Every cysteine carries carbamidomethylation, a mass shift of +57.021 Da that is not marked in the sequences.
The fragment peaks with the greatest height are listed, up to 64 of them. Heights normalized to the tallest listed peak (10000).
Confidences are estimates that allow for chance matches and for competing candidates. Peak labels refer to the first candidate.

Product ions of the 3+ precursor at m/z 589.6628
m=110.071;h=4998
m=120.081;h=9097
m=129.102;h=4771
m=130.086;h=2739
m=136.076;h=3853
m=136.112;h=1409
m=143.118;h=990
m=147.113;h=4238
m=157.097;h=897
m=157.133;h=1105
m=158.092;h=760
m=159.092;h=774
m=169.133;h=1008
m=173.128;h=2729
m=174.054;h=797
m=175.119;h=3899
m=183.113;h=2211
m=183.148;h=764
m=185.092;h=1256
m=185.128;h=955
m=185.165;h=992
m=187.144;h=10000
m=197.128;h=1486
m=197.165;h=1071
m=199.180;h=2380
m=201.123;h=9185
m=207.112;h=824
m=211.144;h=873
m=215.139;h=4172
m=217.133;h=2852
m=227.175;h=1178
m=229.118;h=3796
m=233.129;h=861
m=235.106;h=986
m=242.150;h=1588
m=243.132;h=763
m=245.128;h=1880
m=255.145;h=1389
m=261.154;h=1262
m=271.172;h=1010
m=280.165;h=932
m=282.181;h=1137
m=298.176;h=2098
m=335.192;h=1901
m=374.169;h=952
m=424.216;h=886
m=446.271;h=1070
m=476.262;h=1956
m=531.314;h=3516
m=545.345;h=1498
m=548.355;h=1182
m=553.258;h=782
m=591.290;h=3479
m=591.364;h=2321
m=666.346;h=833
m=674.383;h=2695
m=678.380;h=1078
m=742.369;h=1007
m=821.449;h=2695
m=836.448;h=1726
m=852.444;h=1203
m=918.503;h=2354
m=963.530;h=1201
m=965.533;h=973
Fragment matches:
mz,ion
147.113,y1
742.369,y6
185.092,b2
298.176,b3
129.102,y1-H2O
130.086,y1-NH3
280.165,b3-H2O
157.097,a2
110.071,imm H
136.076,imm Y
Interpretation: SPLLQLPYITEDHLK
Match confidence: fairly confident, 90%
Formula: C82H131N19O24 | Calculated mass: 1765.9614 Da | Intensity explained: 20% | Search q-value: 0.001 | Neutral mass: 1765.967 Da | Residues whose order the peaks leave open: S1-P2, L4-I9, T10-L14

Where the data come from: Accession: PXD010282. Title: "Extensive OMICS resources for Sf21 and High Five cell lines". Organisms in this study: Spodoptera frugiperda and Trichoplusia ni. Conditions of this sample: strain: Sf21; material: cells; extract: tryptic peptides, high pH reversed-phase prefractionated; method: MaxQuant Andromeda peak list, HCD FTMS. Cleavage enzyme: trypsin. Charge deconvolution was applied to those fragments whose charge was readable.